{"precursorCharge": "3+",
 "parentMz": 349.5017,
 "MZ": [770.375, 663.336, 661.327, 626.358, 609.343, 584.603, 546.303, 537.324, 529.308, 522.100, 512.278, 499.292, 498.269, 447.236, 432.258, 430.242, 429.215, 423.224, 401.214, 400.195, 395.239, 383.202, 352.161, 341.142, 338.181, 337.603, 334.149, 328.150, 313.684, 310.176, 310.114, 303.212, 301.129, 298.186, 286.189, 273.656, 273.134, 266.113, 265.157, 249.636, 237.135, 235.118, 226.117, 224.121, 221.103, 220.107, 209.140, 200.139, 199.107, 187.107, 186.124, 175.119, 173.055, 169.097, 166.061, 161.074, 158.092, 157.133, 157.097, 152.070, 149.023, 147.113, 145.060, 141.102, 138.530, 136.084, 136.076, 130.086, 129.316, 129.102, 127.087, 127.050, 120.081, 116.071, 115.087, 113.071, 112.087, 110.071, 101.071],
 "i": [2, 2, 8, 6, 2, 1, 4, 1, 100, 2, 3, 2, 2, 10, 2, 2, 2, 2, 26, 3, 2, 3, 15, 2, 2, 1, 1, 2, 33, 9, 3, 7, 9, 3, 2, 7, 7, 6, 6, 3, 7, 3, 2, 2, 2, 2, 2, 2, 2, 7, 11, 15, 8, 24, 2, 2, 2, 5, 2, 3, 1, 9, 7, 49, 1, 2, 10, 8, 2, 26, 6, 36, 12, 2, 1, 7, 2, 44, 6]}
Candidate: GDNVDVHYK, probability 99%
Theoretical neutral mass: 1045.4829 Da
Matched intensity: 27%
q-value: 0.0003
From protein: FK506-binding protein 1A (fkr-2, P20080)
Residues: 26-34
Species: Neurospora crassa
Stretches of unproven order: G1-D2, N3-V4
Peak annotations: 110.071 Imm-H; 129.102 y1-H2O; 130.086 y1-NH3; 136.076 Imm-Y; 145.060 a2; 147.113 y1; 173.055 b2; 224.121 y3^2; 273.656 y4^2; 310.176 y2; 352.161 int(DVH); 400.195 int(VHY); 429.215 y7-NH3^2; 447.236 y3; 546.303 y4; 661.327 y5

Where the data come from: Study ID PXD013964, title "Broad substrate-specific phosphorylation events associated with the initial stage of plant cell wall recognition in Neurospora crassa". Sample source (organism): Neurospora crassa. Sample details: strain: FGSC 2489; genotype: wild type; medium: Vogel's salts, pre-grown on 2% sucrose; treatment: glucomannodextrins; dose: 2 mM; time: 2 minute. Enzyme used for proteolysis: trypsin. Note that the instrument was Q Exactive.